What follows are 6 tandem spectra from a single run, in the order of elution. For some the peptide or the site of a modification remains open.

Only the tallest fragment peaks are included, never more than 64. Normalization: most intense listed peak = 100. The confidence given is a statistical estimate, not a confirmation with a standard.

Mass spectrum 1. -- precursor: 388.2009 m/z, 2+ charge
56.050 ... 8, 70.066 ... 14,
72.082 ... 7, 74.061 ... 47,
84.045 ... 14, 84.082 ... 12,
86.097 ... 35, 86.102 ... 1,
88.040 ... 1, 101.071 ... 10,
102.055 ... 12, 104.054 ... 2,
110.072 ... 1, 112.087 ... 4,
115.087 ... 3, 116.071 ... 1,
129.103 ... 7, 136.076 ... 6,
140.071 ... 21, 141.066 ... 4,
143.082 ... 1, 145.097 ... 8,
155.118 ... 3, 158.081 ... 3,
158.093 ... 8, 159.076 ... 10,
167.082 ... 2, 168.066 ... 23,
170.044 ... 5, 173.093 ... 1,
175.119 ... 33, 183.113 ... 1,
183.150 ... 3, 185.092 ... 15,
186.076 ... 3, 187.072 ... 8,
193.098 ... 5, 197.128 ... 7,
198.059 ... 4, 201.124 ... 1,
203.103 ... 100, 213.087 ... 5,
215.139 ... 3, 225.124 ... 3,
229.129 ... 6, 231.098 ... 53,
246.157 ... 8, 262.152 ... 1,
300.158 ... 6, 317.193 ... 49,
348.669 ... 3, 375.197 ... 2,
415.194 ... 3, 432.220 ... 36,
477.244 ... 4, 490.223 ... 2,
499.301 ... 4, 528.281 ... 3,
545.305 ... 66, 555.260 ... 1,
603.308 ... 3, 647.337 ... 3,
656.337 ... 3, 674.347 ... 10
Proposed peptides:
#1 TELDAAR - tentative, 50%
#2 TEIDAAR - tentative, 50%
The I/L forms fit the peaks equally well.
Peak annotations for the leading candidate: {"74.061": "a1", "84.045": "imm. E-H2O", "86.097": "imm. L/I", "88.040": "imm. D", "102.055": "imm. E", "112.087": "imm. R-NH3", "115.087": "int. AA-CO", "143.082": "int. AA", "158.093": "y1-NH3", "159.076": "int. DA-CO", "175.119": "y1", "187.072": "int. DA", "203.103": "a2", "213.087": "b2-H2O", "229.129": "y2-NH3", "231.098": "b2", "246.157": "y2", "300.158": "int. LDA", "317.193": "y3", "415.194": "y4-NH3", "432.220": "y4", "528.281": "y5-NH3", "545.305": "y5", "656.337": "y6-H2O", "674.347": "y6"}

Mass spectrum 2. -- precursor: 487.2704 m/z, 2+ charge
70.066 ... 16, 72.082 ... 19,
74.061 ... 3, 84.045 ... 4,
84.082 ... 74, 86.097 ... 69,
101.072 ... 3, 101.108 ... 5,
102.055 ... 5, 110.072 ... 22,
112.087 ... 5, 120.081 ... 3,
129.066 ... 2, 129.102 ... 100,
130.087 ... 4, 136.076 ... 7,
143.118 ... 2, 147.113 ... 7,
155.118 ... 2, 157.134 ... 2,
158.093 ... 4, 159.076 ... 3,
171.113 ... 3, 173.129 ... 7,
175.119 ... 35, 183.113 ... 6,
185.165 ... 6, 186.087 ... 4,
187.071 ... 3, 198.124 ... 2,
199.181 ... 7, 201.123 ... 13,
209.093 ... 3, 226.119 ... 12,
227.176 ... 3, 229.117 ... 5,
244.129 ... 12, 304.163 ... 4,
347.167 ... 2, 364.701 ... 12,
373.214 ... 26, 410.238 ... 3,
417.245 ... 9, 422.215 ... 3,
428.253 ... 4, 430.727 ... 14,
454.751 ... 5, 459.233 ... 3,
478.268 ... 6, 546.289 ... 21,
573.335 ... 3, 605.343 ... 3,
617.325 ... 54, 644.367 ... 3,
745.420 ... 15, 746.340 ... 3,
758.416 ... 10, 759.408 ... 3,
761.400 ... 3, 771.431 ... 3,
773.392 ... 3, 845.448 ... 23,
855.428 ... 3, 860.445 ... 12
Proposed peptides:
#1 LDKAELER - confident, 99%
Backbone bonds with an ion: 7 of 7
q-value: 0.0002
Peak annotations: {"84.045": "imm. E-H2O", "84.082": "imm. K-NH3", "86.097": "imm. L/I", "101.108": "imm. K", "102.055": "imm. E", "112.087": "imm. R-NH3", "158.093": "y1-NH3", "175.119": "y1", "201.123": "a2", "229.117": "b2", "244.129": "int. DK", "304.163": "y2", "364.701": "y6-NH3^2", "373.214": "y6^2", "410.238": "b4-H2O", "417.245": "y3", "422.215": "y7-NH3^2", "428.253": "b4", "430.727": "y7^2", "478.268": "p-H2O^2", "546.289": "y4", "617.325": "y5", "745.420": "y6", "860.445": "y7"}

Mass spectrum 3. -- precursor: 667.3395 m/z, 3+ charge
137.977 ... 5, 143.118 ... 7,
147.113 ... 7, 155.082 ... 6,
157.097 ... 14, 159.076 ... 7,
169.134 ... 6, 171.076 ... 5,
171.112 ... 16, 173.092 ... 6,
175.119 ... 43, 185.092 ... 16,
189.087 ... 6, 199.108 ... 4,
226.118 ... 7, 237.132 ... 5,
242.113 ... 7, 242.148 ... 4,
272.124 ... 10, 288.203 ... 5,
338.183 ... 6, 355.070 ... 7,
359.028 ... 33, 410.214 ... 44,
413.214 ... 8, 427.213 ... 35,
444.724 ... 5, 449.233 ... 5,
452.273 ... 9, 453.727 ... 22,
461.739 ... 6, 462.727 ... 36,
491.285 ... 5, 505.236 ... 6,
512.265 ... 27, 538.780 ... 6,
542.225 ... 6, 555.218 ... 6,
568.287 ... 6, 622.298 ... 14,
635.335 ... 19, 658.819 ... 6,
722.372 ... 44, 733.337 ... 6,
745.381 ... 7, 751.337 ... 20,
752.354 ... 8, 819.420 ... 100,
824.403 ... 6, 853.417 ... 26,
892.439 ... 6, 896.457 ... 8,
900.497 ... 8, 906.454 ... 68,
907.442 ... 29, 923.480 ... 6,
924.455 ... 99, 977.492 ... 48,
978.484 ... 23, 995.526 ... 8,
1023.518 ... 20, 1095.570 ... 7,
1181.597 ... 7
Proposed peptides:
#1 TPSRPEGGAAVASPSGSSGSLK - fairly confident, 90%
Backbone bonds with an ion: 10 of 21
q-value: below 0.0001
Peak annotations: {"147.113": "y1", "157.097": "int. PS-CO", "159.076": "int. AS", "171.112": "a2", "185.092": "int. PS", "199.108": "b2", "242.113": "int. PSG", "242.148": "int. AAV", "272.124": "int. SPS", "410.214": "y9^2", "427.213": "b9^2", "444.724": "y10-H2O^2", "453.727": "y10^2", "462.727": "b10^2", "491.285": "y5", "512.265": "b11^2", "538.780": "y12^2", "635.335": "y7", "722.372": "y8", "819.420": "y9", "853.417": "b9", "892.439": "y20-H2O^2", "896.457": "a10", "906.454": "y10", "907.442": "b10-NH3", "924.455": "b10", "977.492": "y11", "995.526": "a11", "1023.518": "b11", "1181.597": "b13"}

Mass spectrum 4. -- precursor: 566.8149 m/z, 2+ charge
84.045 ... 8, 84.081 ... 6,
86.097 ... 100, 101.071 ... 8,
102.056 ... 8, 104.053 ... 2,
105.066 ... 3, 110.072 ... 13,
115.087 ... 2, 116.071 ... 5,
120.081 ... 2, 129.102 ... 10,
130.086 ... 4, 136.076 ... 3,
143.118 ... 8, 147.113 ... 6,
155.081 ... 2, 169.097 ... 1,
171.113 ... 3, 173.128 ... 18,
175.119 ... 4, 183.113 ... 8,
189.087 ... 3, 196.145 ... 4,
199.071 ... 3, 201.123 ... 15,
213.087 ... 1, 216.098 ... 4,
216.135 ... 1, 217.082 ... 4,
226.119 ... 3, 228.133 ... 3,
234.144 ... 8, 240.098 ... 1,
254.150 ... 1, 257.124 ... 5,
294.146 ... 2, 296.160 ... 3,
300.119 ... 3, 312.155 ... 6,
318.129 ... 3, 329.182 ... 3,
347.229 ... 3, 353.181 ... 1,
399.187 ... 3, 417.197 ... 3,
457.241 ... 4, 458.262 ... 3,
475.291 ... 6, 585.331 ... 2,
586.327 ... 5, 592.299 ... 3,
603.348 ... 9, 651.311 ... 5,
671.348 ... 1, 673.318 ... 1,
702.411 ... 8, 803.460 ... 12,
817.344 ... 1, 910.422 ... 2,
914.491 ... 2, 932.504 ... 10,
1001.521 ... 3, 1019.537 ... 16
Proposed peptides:
#1 ISETVQQISK - confident, 99%
Backbone bonds with an ion: 9 of 9
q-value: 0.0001
Peak annotations: {"84.045": "imm. E-H2O", "84.081": "imm. K-NH3", "86.097": "imm. L/I", "101.071": "imm. Q", "102.056": "imm. E", "129.102": "y1-H2O", "130.086": "y1-NH3", "147.113": "y1", "173.128": "a2", "183.113": "b2-H2O", "189.087": "int. SE-CO", "199.071": "int. SE-H2O", "201.123": "b2", "216.135": "y2-H2O", "217.082": "int. SE", "228.133": "int. VQ", "234.144": "y2", "257.124": "int. QQ", "300.119": "int. SET-H2O", "312.155": "b3-H2O", "318.129": "int. SET", "329.182": "int. TVQ", "347.229": "y3", "417.197": "int. SETV", "457.241": "int. TVQQ", "458.262": "y4-NH3", "475.291": "y4", "585.331": "y5-H2O", "603.348": "y5", "702.411": "y6", "803.460": "y7", "914.491": "y8-H2O", "932.504": "y8", "1001.521": "y9-H2O", "1019.537": "y9"}

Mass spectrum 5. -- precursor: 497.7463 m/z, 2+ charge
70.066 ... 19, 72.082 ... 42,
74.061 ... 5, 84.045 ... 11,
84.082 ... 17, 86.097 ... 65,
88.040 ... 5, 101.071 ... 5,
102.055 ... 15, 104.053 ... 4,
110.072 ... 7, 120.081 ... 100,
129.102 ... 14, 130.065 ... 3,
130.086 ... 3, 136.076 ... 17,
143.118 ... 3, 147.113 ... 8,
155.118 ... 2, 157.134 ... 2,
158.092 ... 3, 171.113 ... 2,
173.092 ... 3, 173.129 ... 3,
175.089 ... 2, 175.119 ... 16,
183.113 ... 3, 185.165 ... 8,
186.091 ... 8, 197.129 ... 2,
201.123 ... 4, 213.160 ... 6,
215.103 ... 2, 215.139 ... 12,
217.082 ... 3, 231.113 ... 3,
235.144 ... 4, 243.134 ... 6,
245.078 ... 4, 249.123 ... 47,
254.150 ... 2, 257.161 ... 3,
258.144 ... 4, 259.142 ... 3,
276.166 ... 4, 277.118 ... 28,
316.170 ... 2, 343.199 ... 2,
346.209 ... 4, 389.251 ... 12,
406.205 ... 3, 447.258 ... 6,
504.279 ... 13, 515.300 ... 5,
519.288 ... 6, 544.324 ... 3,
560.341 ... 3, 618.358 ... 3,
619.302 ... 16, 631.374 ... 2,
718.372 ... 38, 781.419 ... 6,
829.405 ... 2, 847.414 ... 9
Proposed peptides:
#1 FEVDDLTR - confident, 99%
Backbone bonds with an ion: 7 of 7
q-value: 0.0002
Peak annotations: {"72.082": "imm. V", "74.061": "imm. T", "84.045": "imm. E-H2O", "86.097": "imm. L/I", "88.040": "imm. D", "102.055": "imm. E", "120.081": "imm. F", "158.092": "y1-NH3", "175.119": "y1", "197.129": "int. LT-H2O", "215.103": "int. VD", "215.139": "int. LT", "249.123": "a2", "259.142": "y2-NH3", "276.166": "y2", "277.118": "b2", "389.251": "y3", "504.279": "y4", "619.302": "y5", "718.372": "y6", "829.405": "y7-H2O", "847.414": "y7"}
Likely interfering peptide: KAMLAVDEALTAQK, charge 3, m/z 496.94; its peaks: y1 147.113, y3 346.209, y4 447.258, b5 515.300, y5 560.341, y6 631.374

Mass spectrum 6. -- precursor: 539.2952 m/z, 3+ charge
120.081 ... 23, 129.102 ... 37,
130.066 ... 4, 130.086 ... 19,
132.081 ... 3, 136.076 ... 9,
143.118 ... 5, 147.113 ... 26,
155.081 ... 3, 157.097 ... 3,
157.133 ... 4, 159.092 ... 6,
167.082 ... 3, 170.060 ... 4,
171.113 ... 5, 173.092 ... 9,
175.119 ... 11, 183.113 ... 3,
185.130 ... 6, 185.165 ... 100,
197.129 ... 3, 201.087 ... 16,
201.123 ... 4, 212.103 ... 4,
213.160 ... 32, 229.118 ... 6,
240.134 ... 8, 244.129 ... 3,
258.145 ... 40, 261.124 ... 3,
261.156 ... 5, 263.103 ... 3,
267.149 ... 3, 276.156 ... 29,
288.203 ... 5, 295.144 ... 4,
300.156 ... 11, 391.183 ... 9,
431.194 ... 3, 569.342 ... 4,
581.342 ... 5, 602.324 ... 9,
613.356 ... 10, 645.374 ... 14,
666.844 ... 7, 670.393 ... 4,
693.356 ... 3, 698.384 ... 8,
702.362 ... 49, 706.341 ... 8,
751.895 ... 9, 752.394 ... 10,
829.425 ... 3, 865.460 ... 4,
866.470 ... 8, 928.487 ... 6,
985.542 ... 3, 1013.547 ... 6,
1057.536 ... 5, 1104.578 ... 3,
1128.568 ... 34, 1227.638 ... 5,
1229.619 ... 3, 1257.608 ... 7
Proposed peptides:
#1 LVAEVLREPAFDEK - confident, 99%
Backbone bonds with an ion: 9 of 13
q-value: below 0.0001
Peak annotations: {"120.081": "imm. F", "129.102": "y1-H2O", "130.086": "y1-NH3", "143.118": "int. VA-CO", "147.113": "y1", "171.113": "int. VA", "173.092": "int. AE-CO", "185.165": "a2", "201.087": "int. AE", "201.123": "int. EV-CO", "213.160": "b2", "229.118": "int. EV", "258.145": "y2-H2O", "263.103": "int. FD", "276.156": "y2", "300.156": "int. VAE", "391.183": "y3", "431.194": "int. PAFD", "602.324": "y10^2", "613.356": "b11^2", "666.844": "y11^2", "693.356": "y12-H2O^2", "702.362": "y12^2", "706.341": "y6", "751.895": "y13^2", "752.394": "y13^2 isotope", "1104.578": "y9"}

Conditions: The origin of the sample is Myxococcus xanthus DK 1622. Sample conditions: strain: DK1622 derivative. The proteins were cleaved with trypsin. The data come from Q Exactive.